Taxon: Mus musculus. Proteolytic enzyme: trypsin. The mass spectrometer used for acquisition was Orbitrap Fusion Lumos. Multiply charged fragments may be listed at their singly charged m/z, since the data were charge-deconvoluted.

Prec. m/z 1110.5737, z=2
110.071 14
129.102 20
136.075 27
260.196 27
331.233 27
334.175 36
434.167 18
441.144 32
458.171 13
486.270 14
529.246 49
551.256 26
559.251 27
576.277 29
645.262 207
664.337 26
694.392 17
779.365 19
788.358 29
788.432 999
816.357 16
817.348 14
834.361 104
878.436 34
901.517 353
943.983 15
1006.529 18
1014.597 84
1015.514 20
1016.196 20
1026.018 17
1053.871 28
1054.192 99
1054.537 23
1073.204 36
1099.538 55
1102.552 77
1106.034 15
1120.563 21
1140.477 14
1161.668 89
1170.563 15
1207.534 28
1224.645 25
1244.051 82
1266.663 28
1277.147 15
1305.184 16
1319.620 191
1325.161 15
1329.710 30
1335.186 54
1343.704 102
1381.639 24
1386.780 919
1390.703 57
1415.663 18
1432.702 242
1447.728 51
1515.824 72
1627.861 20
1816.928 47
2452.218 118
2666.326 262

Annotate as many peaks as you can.
- 260.20: y2 +IK
- 331.23: y3 +A
- 788.43: y7
- 901.52: y8 +I
- 1014.60: y9 +I
- 1161.67: y10 +F
- 1386.78: y12 +PQ
- 1515.82: y13 +E
- 943.98: y17^2+
- 334.18: b3 +LGY
- 576.28: b6 +AGN
- 834.36: b8 +T[Formyl]E
- 1319.62: b12
- 1432.70: b13 +I
- 129.10: y1-H2O
- 559.25: b6-NH3
- 816.36: b8-H2O
- 486.27: PQFI internal
- 529.25: PSC[Carbamidomethyl]IA internal
- 136.08: immonium Y

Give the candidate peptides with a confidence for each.
LGYAGNT[Formyl]EPQFIIPSC[Carbamidomethyl]IAIK (90%)

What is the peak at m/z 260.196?
It is y2 at m/z 260.196: the last 2 residues (IK), charge 1+.